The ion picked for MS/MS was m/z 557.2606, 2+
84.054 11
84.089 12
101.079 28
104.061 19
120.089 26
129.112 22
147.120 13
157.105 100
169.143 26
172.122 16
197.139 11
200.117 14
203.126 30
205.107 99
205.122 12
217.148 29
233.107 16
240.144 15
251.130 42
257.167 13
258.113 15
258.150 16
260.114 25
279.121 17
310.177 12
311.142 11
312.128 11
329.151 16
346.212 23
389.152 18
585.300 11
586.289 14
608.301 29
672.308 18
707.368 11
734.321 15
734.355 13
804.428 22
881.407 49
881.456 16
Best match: TMFMQEAQK, 90%
Molecular formula: C47H76N12O15S2
Monoisotopic mass: 1112.4995 Da
Precursor mass error: +6.5 ppm
Explained intensity: 12%
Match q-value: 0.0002
Observed mass: 1112.507 Da
Order not fixed by the main ion series: T1-M2, M4-E6, A7-K9
Fragment assignments: {"y3": 346.212, "y5-H2O": 585.300, "y5-NH3": 586.289, "y6": 734.355, "y7": 881.407}

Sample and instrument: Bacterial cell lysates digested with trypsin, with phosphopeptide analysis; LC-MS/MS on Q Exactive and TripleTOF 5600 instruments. The protease here was trypsin.